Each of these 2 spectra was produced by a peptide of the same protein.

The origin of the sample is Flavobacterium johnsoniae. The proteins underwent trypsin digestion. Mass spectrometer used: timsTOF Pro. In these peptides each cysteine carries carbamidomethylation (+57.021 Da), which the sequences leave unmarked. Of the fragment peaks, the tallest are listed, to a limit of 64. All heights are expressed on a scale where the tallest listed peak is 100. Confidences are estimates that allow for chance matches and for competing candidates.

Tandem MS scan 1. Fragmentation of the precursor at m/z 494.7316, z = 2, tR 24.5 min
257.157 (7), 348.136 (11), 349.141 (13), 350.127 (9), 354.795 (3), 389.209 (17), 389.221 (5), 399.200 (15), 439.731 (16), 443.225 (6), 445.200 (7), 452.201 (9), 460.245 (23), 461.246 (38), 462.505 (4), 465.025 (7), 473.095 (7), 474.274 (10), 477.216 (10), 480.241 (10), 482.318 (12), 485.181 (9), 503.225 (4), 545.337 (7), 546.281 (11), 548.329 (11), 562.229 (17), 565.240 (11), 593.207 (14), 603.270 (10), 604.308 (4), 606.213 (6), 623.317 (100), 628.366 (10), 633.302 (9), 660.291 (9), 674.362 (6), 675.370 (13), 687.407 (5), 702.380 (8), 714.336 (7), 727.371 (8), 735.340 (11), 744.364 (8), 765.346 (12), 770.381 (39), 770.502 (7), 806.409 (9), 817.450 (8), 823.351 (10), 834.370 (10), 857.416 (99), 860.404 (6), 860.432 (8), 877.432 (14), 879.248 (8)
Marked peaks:
y3+ +NQK	389.209
y4+ +A	460.245
y5+ +Y	623.317
y6+ +F	770.381
y7+ +S	857.416
y4-NH3+	443.225
b3-H2O+	348.136
Plausible peptides: {"MSFYANQK": "99%"}

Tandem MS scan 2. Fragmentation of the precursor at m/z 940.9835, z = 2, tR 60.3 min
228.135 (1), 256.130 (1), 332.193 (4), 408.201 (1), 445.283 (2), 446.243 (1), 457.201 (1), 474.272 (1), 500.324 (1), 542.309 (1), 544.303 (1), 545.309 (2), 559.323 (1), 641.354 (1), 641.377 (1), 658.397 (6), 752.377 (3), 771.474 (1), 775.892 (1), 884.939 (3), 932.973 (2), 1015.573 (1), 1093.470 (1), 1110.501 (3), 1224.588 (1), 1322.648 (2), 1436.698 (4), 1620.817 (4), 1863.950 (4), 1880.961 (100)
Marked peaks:
y4+	408.201
y7+ +KSE	752.377
y10+ +NED	1110.501
y12+ +VI	1322.648
y13+ +N	1436.698
y15+ +AL	1620.817
b3+ +LFA	332.193
b4+ +L	445.283
b5+ +N	559.323
b6+ +V	658.397
b7+ +I	771.474
y10-NH3+	1093.470
b6-NH3+	641.377
parent+	1880.961
internal FALN	446.243
Plausible peptides: {"LFALNVINEDKSESSSK": "99%"}

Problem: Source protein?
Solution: Kef-type K+ transport system, membrane component KefB (SAMN05444388_11675, A0A1M5VAH9).

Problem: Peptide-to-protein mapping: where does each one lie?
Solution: LFALNVINEDKSESSSK (451-467), MSFYANQK (590-597).

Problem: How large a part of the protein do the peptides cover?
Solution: Together they cover 25 out of 706 residues (4%).